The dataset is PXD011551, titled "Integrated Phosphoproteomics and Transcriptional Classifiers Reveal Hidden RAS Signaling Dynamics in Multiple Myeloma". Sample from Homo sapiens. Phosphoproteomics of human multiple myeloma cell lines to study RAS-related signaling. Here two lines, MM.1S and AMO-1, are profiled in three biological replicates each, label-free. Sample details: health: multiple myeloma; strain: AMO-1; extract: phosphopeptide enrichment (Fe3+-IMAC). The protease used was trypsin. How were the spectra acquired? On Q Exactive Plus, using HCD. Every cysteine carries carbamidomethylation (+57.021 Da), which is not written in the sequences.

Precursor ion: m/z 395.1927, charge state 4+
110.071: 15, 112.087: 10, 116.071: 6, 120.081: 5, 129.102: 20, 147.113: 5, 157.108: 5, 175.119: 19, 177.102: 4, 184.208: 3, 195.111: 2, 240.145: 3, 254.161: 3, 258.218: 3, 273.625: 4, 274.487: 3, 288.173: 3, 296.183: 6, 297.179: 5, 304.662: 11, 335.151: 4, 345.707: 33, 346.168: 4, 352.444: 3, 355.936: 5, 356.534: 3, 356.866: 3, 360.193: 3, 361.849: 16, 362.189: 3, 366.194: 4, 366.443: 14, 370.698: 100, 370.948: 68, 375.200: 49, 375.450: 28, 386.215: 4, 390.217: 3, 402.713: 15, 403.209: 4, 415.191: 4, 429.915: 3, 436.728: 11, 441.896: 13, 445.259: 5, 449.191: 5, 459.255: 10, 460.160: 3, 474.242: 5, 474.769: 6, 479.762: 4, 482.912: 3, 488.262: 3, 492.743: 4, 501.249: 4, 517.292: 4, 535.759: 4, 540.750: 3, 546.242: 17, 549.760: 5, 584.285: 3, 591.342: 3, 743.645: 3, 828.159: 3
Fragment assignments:
y1 175.119
y2 335.151
y3 449.191
y4 546.242
y4++ 273.625
y7++ 436.728
y8++ 501.249
b2++ 157.108
y9-H3PO4++ 535.759
y10-H3PO4++ 584.285
b2-NH3 296.183
b4-H3PO4++ 240.145
b5-H3PO4++ 304.662
precursor-H3PO4++++ 370.698
imm. R-NH3 112.087
precursor-H3PO4++++ M+1 370.948
Leading candidate: RRPS[Phospho]EGRLPNCR, 0.99
Theoretical neutral mass: 1576.7406 Da
Precursor error: +0.7 ppm
Cleavages seen: 7 of 11
Source protein: Retinoic acid-induced protein 1 (RAI1, Q7Z5J4)
Residues: 1161-1172
Taxon: Homo sapiens
Observed mass: 1576.742 Da
Order not fixed by the main ion series: P3-S4, G6-L8